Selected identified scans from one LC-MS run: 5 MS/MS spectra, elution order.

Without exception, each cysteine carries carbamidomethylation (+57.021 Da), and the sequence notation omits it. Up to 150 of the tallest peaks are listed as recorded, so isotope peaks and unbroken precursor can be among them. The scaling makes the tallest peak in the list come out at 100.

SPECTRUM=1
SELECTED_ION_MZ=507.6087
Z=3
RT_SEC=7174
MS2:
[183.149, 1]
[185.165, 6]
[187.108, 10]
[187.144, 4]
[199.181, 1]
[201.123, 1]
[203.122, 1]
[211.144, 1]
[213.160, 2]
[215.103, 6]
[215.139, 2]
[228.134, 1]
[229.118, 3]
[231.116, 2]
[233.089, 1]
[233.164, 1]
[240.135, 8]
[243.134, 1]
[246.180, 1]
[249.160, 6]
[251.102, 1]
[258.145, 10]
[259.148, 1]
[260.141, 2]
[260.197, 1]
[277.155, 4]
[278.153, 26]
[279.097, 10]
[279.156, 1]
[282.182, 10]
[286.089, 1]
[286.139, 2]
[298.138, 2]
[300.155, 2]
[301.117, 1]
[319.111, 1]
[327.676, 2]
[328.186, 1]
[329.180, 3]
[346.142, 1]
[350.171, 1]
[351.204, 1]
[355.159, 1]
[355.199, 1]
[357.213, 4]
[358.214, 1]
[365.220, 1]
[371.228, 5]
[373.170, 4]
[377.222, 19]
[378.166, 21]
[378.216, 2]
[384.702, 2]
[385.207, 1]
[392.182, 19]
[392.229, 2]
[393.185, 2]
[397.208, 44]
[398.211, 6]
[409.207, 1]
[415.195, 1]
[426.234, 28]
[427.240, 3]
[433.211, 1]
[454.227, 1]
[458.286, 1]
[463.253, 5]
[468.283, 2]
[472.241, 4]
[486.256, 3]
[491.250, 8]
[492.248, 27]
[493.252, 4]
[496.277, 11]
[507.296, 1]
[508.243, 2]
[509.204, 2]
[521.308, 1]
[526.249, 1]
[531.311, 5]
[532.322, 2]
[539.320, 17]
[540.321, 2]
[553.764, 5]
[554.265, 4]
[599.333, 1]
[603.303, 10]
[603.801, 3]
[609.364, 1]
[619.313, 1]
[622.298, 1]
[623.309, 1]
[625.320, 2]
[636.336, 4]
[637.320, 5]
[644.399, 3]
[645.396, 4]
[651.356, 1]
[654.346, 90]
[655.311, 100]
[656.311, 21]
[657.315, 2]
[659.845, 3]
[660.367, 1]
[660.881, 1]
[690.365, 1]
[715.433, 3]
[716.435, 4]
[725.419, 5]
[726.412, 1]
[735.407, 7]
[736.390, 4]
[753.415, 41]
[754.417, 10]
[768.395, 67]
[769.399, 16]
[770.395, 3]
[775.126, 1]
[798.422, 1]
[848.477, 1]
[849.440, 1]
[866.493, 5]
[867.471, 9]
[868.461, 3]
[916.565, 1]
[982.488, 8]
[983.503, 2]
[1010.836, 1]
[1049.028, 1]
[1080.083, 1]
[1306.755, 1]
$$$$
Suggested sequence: KQ(deam)PALDVLYDVMK (0.99)
PTMs: deamidation on Q2
Calculated mass: 1519.7956 Da
Bond coverage: 10 of 12
From protein: Eukaryotic translation initiation factor 3 subunit A (EIF3A, Q14152)
Assigned peaks:
185.165 → internal-VL-CO
187.108 → internal-DV-CO
201.123 → internal-LD-CO
203.122 → internal-VM-CO
213.160 → internal-VL
215.103 → internal-DV
229.118 → internal-LD
231.116 → internal-VM
240.135 → b2-H2O
249.160 → internal-LY-CO
251.102 → internal-YD-CO
258.145 → b2
259.148 → b2+i
260.141 → y2-H2O
277.155 → internal-LY
278.153 → y2
279.097 → internal-YD
279.156 → y2+i
282.182 → internal-PAL
298.138 → internal-Q(deam)PA
300.155 → internal-ALD
327.676 → b6(2+)
328.186 → internal-LDV
346.142 → internal-DVM
355.199 → b3
377.222 → y3
378.166 → internal-YDV
384.702 → y6(2+)
385.207 → y6(2+)+i
392.182 → internal-LYD
393.185 → internal-LYD+i
397.208 → internal-PALD
398.211 → internal-PALD+i
409.207 → b4-NH3
426.234 → b4
427.240 → b4+i
491.250 → internal-DVLY
492.248 → y4
493.252 → y4+i
496.277 → internal-PALDV
509.204 → internal-YDVM
521.308 → b5-H2O
539.320 → b5
540.321 → b5+i
609.364 → internal-PALDVL
636.336 → b6-H2O
637.320 → b6-NH3
654.346 → b6
655.311 → y5
656.311 → y5+i
657.315 → y5+2i
725.419 → a7
735.407 → b7-H2O
736.390 → b7-NH3
753.415 → b7
754.417 → b7+i
768.395 → y6
769.399 → y6+i
866.493 → b8
867.471 → y7
982.488 → y8

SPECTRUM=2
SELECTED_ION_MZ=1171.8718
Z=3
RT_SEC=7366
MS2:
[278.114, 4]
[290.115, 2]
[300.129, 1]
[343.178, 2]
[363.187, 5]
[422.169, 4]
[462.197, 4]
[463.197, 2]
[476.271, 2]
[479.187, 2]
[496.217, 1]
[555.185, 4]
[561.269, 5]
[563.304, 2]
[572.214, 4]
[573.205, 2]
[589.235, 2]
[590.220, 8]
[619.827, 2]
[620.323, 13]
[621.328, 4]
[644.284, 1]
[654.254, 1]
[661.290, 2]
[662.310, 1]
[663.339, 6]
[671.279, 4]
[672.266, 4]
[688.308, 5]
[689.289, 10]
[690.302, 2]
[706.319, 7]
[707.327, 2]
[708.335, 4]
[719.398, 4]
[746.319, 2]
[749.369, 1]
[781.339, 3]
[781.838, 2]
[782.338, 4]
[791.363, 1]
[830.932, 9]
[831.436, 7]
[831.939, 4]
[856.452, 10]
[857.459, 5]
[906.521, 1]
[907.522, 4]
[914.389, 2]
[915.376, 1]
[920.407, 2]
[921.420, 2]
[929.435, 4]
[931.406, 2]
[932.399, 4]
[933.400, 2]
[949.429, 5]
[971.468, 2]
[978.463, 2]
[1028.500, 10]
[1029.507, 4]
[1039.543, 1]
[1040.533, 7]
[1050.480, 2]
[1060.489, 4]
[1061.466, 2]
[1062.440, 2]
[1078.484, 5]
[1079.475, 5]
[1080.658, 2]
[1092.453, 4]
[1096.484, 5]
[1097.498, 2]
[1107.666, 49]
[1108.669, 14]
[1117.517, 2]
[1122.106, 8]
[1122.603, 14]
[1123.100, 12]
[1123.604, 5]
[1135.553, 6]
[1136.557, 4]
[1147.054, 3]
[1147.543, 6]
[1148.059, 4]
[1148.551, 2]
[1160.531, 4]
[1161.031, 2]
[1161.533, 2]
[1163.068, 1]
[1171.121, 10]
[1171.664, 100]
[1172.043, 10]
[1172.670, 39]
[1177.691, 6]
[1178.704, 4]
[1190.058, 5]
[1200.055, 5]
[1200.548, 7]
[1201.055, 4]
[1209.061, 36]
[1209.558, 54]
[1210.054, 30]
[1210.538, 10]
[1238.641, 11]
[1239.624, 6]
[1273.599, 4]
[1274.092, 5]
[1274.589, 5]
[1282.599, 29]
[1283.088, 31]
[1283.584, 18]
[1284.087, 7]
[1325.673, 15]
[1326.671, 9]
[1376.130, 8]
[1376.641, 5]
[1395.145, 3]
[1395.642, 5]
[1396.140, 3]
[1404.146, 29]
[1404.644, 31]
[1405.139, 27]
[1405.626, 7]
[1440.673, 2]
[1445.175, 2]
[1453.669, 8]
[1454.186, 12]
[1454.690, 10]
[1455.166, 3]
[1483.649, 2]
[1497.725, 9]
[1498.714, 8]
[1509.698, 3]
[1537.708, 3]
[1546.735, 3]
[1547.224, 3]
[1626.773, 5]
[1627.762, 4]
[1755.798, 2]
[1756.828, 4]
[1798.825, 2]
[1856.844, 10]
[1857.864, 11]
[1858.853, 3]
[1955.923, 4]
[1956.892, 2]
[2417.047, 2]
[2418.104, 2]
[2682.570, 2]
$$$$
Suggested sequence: GSYNGQVGWFPSNYVTEEGDSPLGDHVGSLSEK via the M+1 peak (0.90)
PTMs: none
Calculated mass: 3511.5804 Da
Bond coverage: 23 of 32
From protein: SH2/SH3 adapter protein NCK1 (NCK1, P16333)
Assigned peaks:
278.114 → internal-YN
290.115 → b3-H2O
300.129 → internal-NGQ
343.178 → internal-VGW
363.187 → y3
422.169 → b4
462.197 → internal-PSNY
463.197 → internal-YNGQ
476.271 → y4
479.187 → b5
561.269 → internal-PSNYV
563.304 → y5
589.235 → b6-H2O
590.220 → b6-NH3
619.827 → y12(2+)
620.323 → y6
621.328 → y6+i
662.310 → internal-PSNYVT
663.339 → y13(2+)
688.308 → b7-H2O
689.289 → b7-NH3
706.319 → b7
707.327 → b7+i
719.398 → y7
746.319 → b8-NH3
749.369 → y15(2+)
856.452 → y8
857.459 → y8+i
920.407 → y18-NH3(2+)
921.420 → a9
931.406 → b9-H2O
932.399 → b9-NH3
933.400 → b9-NH3+i
949.429 → b9
971.468 → y9
978.463 → y19(2+)
1028.500 → y10
1029.507 → y10+i
1078.484 → b10-H2O
1079.475 → b10-NH3
1096.484 → b10
1160.531 → y22(2+)
1161.031 → y22(2+)+i
1161.533 → y22(2+)+2i
1200.055 → y23-H2O(2+)
1200.548 → y23-H2O(2+)+i
1201.055 → y23-H2O(2+)+2i
1209.061 → y23(2+)
1209.558 → y23(2+)+i
1210.054 → y23(2+)+2i
1238.641 → y12
1273.599 → y24-H2O(2+)
1274.092 → y24-H2O(2+)+i
1274.589 → y24-H2O(2+)+2i
1282.599 → y24(2+)
1325.673 → y13
1326.671 → y13+i
1395.145 → y26-H2O(2+)
1395.642 → y26-H2O(2+)+i
1396.140 → y26-H2O(2+)+2i
1404.146 → y26(2+)
1404.644 → y26(2+)+i
1405.139 → y26(2+)+2i
1440.673 → y14
1445.175 → y27-NH3(2+)
1453.669 → y27(2+)
1497.725 → y15
1537.708 → y29-NH3(2+)
1626.773 → y16
1755.798 → y17
1856.844 → y18
1955.923 → y19

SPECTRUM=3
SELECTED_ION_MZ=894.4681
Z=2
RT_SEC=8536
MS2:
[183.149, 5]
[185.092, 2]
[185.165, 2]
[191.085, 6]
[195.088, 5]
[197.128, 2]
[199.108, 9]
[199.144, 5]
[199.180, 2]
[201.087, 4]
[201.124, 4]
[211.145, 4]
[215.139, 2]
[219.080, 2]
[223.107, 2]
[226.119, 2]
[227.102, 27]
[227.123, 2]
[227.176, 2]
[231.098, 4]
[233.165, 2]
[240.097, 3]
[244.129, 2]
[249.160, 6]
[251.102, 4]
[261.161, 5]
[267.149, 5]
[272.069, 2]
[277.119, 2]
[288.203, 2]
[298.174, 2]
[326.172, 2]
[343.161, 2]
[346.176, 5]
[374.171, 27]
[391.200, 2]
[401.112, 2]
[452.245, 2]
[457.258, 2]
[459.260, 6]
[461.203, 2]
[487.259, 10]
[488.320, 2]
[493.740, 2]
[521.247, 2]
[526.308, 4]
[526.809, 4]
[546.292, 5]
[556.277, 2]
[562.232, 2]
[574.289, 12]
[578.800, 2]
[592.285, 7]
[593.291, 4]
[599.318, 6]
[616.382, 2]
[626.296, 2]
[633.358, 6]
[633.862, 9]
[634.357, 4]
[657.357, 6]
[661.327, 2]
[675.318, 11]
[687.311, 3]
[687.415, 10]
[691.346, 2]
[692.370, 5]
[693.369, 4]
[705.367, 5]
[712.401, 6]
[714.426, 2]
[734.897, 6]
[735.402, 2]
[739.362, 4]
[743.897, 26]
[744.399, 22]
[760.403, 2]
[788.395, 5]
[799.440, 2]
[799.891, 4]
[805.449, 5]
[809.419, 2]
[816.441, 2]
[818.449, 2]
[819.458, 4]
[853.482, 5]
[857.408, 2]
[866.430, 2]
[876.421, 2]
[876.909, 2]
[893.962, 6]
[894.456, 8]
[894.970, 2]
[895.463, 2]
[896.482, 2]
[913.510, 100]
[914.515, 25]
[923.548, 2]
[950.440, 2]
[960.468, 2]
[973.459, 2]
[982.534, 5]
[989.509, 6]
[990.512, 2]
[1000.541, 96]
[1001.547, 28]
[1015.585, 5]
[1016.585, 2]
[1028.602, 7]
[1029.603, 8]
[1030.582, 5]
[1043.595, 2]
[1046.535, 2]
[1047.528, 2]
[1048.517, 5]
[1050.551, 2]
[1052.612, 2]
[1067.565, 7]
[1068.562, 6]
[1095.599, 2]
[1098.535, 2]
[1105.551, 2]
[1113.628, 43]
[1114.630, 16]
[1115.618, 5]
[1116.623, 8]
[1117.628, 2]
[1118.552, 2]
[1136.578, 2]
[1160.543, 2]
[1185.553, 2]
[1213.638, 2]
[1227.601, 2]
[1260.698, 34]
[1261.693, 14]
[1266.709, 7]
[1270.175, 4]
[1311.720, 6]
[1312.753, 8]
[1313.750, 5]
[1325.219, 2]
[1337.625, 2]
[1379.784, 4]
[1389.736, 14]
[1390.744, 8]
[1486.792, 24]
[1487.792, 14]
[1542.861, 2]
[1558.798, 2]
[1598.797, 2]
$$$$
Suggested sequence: LGMPQ(deam)FLSPEAQSLLR (0.99)
PTMs: deamidation on Q5
Calculated mass: 1786.9288 Da
Bond coverage: 11 of 15
From protein: Ribosomal protein S6 kinase alpha-3 (RPS6KA3, P51812)
Assigned peaks:
185.092 → internal-SP
199.108 → internal-PQ(deam)-CO
199.180 → internal-LL-CO
201.087 → internal-EA
201.124 → internal-LS
227.102 → internal-PQ(deam)
227.176 → internal-LL
233.165 → internal-FL-CO
261.161 → internal-FL
277.119 → internal-Q(deam)F
288.203 → y2
298.174 → internal-LSP
374.171 → internal-PQ(deam)F
457.258 → y8(2+)
487.259 → internal-PQ(deam)FL
488.320 → y4
574.289 → internal-PQ(deam)FLS
616.382 → y5
675.318 → b6
687.415 → y6
734.897 → y13-H2O(2+)
735.402 → y13-H2O(2+)+i
743.897 → y13(2+)
744.399 → y13(2+)+i
760.403 → a7
788.395 → b7
809.419 → y14(2+)
896.482 → y8-NH3
913.510 → y8
914.515 → y8+i
982.534 → y9-H2O
1000.541 → y9
1001.547 → y9+i
1113.628 → y10
1114.630 → y10+i
1260.698 → y11
1261.693 → y11+i
1389.736 → y12
1390.744 → y12+i
1486.792 → y13
1487.792 → y13+i

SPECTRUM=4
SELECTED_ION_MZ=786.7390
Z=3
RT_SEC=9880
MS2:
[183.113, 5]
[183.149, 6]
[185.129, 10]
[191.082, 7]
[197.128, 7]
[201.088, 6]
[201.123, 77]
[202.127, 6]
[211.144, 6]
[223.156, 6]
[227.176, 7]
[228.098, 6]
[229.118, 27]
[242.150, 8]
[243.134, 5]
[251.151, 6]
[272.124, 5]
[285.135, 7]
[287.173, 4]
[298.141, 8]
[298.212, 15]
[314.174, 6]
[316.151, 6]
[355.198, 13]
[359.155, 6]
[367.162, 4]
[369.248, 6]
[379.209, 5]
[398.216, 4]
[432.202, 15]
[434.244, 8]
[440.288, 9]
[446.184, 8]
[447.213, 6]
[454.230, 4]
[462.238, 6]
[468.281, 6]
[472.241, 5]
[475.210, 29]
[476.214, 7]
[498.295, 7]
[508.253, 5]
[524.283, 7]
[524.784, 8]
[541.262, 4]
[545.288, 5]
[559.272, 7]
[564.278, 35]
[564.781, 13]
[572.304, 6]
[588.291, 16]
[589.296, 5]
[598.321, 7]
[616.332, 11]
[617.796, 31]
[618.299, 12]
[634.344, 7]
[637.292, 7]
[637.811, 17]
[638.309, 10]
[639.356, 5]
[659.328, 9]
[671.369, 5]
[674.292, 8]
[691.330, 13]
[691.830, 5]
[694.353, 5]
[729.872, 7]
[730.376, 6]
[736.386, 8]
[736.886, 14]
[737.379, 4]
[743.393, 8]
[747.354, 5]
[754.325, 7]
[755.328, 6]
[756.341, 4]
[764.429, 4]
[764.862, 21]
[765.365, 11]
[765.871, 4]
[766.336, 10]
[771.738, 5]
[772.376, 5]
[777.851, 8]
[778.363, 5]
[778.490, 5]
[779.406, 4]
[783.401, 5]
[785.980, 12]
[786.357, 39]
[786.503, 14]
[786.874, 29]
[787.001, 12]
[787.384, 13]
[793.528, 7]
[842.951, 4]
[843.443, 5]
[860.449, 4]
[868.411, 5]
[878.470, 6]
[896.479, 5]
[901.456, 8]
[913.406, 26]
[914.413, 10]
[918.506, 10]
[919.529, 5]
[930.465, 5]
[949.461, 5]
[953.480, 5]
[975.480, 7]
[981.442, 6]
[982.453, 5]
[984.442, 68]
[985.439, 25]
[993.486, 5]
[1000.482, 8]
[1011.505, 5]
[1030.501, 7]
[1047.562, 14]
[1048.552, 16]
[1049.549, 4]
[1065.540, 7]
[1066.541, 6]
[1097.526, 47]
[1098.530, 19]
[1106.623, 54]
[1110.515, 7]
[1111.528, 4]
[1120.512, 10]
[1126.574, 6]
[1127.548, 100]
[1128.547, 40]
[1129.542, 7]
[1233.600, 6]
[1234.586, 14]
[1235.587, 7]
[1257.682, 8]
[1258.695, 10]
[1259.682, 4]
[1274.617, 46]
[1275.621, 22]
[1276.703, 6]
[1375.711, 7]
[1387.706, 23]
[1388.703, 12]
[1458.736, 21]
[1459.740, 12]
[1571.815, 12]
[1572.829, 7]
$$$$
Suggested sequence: DLSSAEAILALFPEN(deam)FHQNLK (0.90)
PTMs: deamidation on N15
Calculated mass: 2357.1903 Da
Bond coverage: 12 of 20
From protein: COMM domain-containing protein 9 (COMMD9, Q9P000)
Assigned peaks:
201.123 → a2
202.127 → a2+i
229.118 → b2
272.124 → internal-AEA
298.141 → b3-H2O
298.212 → internal-AIL
316.151 → b3
359.155 → internal-SAEA
369.248 → internal-AILA
564.278 → y9(2+)
564.781 → y9(2+)+i
637.811 → y10(2+)
638.309 → y10(2+)+i
639.356 → y5
674.292 → b7
694.353 → y11(2+)
729.872 → y12(2+)
730.376 → y12(2+)+i
842.951 → y14(2+)
878.470 → y15(2+)
901.456 → y7
1030.501 → y8
1065.540 → y19(2+)
1110.515 → y9-NH3
1111.528 → y9-NH3+i
1127.548 → y9
1128.547 → y9+i
1129.542 → y9+2i
1274.617 → y10
1275.621 → y10+i
1387.706 → y11
1388.703 → y11+i
1458.736 → y12
1459.740 → y12+i
1571.815 → y13
1572.829 → y13+i

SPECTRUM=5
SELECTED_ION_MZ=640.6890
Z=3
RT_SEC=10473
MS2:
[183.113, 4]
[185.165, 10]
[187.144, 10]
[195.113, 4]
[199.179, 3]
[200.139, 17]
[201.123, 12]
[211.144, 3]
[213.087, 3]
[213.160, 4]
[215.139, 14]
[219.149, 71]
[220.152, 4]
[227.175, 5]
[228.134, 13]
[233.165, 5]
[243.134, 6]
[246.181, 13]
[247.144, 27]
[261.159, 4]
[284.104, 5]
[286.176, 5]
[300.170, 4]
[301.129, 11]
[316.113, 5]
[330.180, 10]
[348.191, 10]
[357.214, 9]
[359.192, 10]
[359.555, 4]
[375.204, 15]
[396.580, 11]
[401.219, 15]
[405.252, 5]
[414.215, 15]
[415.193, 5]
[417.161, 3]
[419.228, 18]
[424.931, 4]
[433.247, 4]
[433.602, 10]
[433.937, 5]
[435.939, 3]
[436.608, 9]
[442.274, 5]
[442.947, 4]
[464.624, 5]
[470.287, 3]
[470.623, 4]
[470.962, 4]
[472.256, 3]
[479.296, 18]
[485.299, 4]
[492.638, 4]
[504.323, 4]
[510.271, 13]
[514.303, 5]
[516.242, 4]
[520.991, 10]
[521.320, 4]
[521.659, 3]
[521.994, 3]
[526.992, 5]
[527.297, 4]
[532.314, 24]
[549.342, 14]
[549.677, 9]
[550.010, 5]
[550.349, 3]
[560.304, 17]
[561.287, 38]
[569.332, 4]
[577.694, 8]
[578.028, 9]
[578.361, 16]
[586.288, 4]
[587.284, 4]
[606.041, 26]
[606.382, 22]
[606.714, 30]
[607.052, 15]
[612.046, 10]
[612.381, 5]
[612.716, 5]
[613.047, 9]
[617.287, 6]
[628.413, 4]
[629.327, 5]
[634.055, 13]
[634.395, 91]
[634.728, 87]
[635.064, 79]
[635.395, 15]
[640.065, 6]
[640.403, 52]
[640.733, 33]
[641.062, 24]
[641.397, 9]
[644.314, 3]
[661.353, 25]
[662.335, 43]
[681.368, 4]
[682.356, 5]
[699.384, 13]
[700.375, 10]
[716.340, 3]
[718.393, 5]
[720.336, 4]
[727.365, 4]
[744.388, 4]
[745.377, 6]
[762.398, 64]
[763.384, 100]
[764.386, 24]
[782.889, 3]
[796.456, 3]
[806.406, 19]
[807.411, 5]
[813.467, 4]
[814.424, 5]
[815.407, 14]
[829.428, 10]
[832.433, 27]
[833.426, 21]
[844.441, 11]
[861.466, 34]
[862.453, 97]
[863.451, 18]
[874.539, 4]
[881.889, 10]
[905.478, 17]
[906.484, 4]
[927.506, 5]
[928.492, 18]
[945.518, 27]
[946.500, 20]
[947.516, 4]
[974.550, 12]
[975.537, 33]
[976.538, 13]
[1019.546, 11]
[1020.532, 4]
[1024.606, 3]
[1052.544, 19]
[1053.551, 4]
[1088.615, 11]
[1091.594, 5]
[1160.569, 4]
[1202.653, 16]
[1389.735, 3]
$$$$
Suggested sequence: FVTAIWNLLVTTGQ(deam)EVK (0.99)
PTMs: deamidation on Q14
Calculated mass: 1919.0404 Da
Bond coverage: 12 of 16
From protein: Exportin-2 (CSE1L, P55060)
Assigned peaks:
183.113 → internal-VT-H2O
185.165 → internal-LV-CO
199.179 → internal-LL-CO
200.139 → internal-NL-CO
201.123 → internal-VT
213.160 → internal-LV
219.149 → a2
220.152 → a2+i
227.175 → internal-LL
228.134 → internal-NL
246.181 → y2
247.144 → b2
286.176 → internal-TAI
300.170 → internal-IW
301.129 → internal-WN
316.113 → internal-GQ(deam)E
330.180 → b3-H2O
348.191 → b3
357.214 → y3-H2O
359.192 → internal-VTTG
401.219 → b4-H2O
414.215 → internal-IWN
417.161 → internal-TGQ(deam)E
419.228 → b4
472.256 → internal-TAIW
514.303 → b5-H2O
527.297 → internal-IWNL
532.314 → b5
561.287 → y5
662.335 → y6
700.375 → b6-H2O
718.393 → b6
745.377 → y7-H2O
763.384 → y7
764.386 → y7+i
814.424 → b7-H2O
815.407 → b7-NH3
832.433 → b7
844.441 → y8-H2O
862.453 → y8
863.451 → y8+i
927.506 → b8-H2O
928.492 → b8-NH3
945.518 → b8
975.537 → y9
976.538 → y9+i
1088.615 → y10
1202.653 → y11

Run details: The analysed material came from Homo sapiens. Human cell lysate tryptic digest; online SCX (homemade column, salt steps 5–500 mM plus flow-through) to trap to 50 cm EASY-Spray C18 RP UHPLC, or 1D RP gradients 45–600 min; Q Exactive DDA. Experimental condition: run type: fraction series; material: cell lysate tryptic digest; method: 2D SCX-RP UHPLC-MS/MS, long gradients; fraction: SCX 50 mM salt step. Peptides were generated by digestion with trypsin. Precursors were fragmented using HCD.